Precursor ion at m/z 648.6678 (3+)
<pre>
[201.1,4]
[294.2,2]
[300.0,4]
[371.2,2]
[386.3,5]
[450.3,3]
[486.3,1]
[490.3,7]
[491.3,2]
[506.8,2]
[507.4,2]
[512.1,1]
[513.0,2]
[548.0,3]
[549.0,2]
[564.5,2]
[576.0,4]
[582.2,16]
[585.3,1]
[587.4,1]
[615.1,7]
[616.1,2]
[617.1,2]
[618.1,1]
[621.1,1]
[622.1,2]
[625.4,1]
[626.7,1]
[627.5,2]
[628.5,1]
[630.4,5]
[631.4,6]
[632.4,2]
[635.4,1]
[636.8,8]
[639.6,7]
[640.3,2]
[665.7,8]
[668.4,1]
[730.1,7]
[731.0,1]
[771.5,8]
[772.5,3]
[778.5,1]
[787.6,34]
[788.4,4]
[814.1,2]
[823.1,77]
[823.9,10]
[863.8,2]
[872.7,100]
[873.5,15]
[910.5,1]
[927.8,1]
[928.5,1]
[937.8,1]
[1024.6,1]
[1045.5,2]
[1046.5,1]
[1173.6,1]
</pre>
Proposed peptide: AEVADETTDLKPGSVVANK
ID confidence: almost certain, 99%
Mods: none; Molecular formula: C82H138N22O32; Monoisotopic mass: 1942.9848 Da; Mass error: -1.6 ppm; Bonds covered: 7 of 18; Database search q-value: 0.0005; Residues the ladder does not order: A1-E2, T7-L10, P12-K19
Peaks accounted for: b2 (201.1), b3 (300.0), y8++ (386.3), y9++ (450.3), y17+++ (582.2), y13++ (665.7), y14++ (730.1), y8 (771.5), y8 isotope (772.5), y15++ (787.6), y16++ (823.1), y17++ (872.7), b10 (1045.5), b10 isotope (1046.5)

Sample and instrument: The enzyme used for digestion was trypsin. The spectra come from LTQ Orbitrap Velos, and fragmentation was by CID. Fragments were measured at unit resolution, so match them within 0.5 m/z.